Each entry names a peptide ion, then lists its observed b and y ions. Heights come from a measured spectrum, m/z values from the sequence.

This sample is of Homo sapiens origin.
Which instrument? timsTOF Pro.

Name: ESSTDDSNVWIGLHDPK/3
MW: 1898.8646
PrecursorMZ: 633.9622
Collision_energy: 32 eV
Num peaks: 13
244.166 208 y2+
359.193 503 y3+
483.264 256 y8++
496.251 492 y4+
609.336 271 y5+
633.336 417 y11++
666.357 633 y6+
690.849 739 y12++
779.441 999 y7+
836.290 334 b8+
935.359 283 b9+
965.520 177 y8+
1064.589 153 y9+

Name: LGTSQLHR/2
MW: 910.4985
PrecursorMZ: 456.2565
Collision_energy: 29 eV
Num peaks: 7
312.178 405 y2+
425.262 999 y3+
487.251 492 b5+
553.320 589 y4+
640.353 743 y5+
741.400 261 y6+
798.422 444 y7+

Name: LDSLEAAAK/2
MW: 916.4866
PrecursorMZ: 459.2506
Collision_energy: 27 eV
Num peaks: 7
229.118 991 b2+
316.150 535 b3+
429.234 669 b4+
489.267 551 y5+
602.351 614 y6+
689.383 999 y7+
804.410 841 y8+

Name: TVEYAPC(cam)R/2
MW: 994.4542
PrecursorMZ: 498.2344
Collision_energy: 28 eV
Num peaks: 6
335.150 460 y2+
432.202 189 y3+
503.239 115 y4+
666.303 474 y5+
795.345 999 y6+
894.414 304 y7+

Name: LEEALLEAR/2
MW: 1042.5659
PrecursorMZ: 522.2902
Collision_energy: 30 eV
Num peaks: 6
246.156 737 y2+
375.199 539 y3+
488.283 864 y4+
601.367 602 y5+
801.446 545 y7+
930.489 999 y8+

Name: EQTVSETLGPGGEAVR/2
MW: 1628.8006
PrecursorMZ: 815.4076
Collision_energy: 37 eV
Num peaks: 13
458.225 574 b4+
545.257 628 b5+
674.299 486 b6+
685.363 297 y7+
742.384 999 y8+
775.347 520 b7+
855.468 432 y9+
888.431 419 b8+
956.516 452 y10+
1085.559 243 y11+
1172.591 547 y12+
1271.659 412 y13+
1372.707 257 y14+

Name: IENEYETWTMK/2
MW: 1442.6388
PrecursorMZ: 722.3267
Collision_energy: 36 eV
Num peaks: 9
486.219 654 b4+
565.280 545 y4+
666.328 472 y5+
778.325 599 b6+
795.371 472 y6+
958.434 990 y7+
1087.476 681 y8+
1201.519 581 y9+
1330.562 999 y10+

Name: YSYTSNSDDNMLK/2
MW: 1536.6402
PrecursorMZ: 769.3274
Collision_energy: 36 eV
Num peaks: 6
505.280 212 y4+
515.214 500 b4+
822.366 436 y7+
936.409 425 y8+
1023.441 999 y9+
1124.489 586 y10+

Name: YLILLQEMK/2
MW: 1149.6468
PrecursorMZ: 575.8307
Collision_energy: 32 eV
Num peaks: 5
390.239 999 b3+
535.254 966 y4+
761.423 847 y6+
874.507 510 y7+
987.591 597 y8+

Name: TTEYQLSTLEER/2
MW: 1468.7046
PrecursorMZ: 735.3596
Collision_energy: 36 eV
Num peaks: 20
203.103 29 b2+
304.162 115 y2+
332.145 70 b3+
433.204 98 y3+
495.209 104 b4+
546.288 163 y4+
623.267 260 b5+
647.336 403 y5+
734.368 891 y6+
736.351 155 b6+
823.383 32 b7+
847.452 999 y7+
924.431 40 b8+
975.511 780 y8+
1037.515 18 b9+
1138.574 421 y9+
1166.558 3 b10+
1267.616 204 y10+
1295.600 41 b11+
1368.664 23 y11+

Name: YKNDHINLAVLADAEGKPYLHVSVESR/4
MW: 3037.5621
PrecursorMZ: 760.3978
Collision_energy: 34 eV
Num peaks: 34
407.214 234 y7++
443.214 287 b7++
499.756 243 b8++
521.235 164 b4+
535.275 176 b9++
577.294 148 y5+
584.809 999 b10++
593.814 187 y10++
641.351 386 b11++
657.862 356 y11++
658.294 148 b5+
676.362 217 y6+
676.870 197 b12++
686.373 467 y12++
734.383 166 b13++
750.894 287 y13++
771.378 169 b6+
786.412 278 y14++
813.421 162 y7+
834.423 215 b15++
843.926 437 y15++
879.444 631 y16++
885.421 243 b7+
926.505 164 y8+
926.981 227 b17++
935.987 266 y17++
975.508 183 b18++
985.521 294 y18++
1021.039 224 y19++
1069.542 220 b9+
1089.569 141 y9+
1113.581 215 b20++
1168.611 120 b10+
1186.621 102 y10+

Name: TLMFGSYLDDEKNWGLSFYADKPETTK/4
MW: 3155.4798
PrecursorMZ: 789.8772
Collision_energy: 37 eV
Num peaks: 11
445.235 875 y8++
575.304 550 y5+
703.398 85 y6+
728.870 999 y13++
818.425 565 y7+
1052.526 527 y9+
1065.013 891 y18++
1122.526 550 y19++
1179.068 604 y20++
1199.594 503 y10+
1286.626 542 y11+

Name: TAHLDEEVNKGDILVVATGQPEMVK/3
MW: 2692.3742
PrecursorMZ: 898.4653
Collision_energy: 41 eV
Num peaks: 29
310.151 395 b3+
538.262 496 b5+
597.791 623 b11++
603.317 999 y5+
655.305 477 b12++
711.847 744 b13++
731.376 496 y6+
768.389 706 b14++
788.397 535 y7+
796.347 165 b7+
817.923 687 b15++
842.969 668 y16++
889.445 204 y8+
895.416 579 b8+
899.990 840 y17++
902.976 675 b17++
953.499 611 b18++
960.482 554 y9+
1009.458 331 b9+
1046.039 592 b20++
1059.550 223 y10+
1078.567 528 y20++
1136.080 337 y21++
1137.553 197 b10+
1158.619 782 y11+
1192.623 566 y22++
1194.575 554 b11+
1271.703 325 y12+
1274.142 401 b24++

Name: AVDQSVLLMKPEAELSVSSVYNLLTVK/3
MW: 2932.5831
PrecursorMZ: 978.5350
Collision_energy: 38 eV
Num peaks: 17
347.229 999 y3+
501.230 517 b5+
687.440 617 y6+
713.383 786 b7+
756.392 517 b14++
812.934 822 b15++
826.467 227 b8+
850.503 595 y7+
949.572 383 y8+
957.507 623 b9+
1054.569 850 y19++
1123.636 588 y10+
1167.653 432 y21++
1217.187 453 y22++
1237.646 383 b23++
1382.735 397 b13+
1511.777 411 b14+